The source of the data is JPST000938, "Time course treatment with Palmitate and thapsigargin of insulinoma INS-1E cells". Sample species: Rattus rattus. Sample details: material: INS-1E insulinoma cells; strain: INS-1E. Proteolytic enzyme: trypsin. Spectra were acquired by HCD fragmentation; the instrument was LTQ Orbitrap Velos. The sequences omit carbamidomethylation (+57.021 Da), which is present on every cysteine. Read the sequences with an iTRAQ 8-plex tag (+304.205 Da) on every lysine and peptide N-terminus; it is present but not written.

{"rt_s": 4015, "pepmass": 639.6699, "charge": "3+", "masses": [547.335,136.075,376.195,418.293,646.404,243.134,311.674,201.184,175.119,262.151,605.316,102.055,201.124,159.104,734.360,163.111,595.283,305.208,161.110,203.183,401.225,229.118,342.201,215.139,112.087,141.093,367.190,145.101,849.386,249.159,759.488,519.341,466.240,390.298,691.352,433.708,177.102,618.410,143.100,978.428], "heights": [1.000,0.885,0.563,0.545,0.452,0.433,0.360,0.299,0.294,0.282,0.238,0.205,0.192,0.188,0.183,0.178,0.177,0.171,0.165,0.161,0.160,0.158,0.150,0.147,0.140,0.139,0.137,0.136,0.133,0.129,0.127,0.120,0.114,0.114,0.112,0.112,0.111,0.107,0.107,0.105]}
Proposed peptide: IEVLYEDEGFRSR - 99%
Modified residues: only the fixed ones
Error: -3.5 ppm
Matched intensity: 73%
Backbone bonds with an ion: 9 of 12
Protein: 26S proteasome non-ATPase regulatory subunit 1 (Psmd1, O88761)
Residues: 45-57
Neutral mass: 1915.988 Da
Assignments:
102.055  Imm-E
112.087  Imm-R-NH3
136.075  Imm-Y
175.119  y1
201.124  int EV-CO
229.118  int EV
262.151  y2
305.208  cleaved tag
311.674  y5^2
342.201  int EVL
367.190  y6-H2O^2
376.195  y6^2
390.298  a1
401.225  y3-NH3
418.293  b1
433.708  y7^2
519.341  a2
547.335  b2
605.316  y5-NH3
618.410  a3
646.404  b3
734.360  y6-NH3
759.488  b4
849.386  y7-NH3
978.428  y8-NH3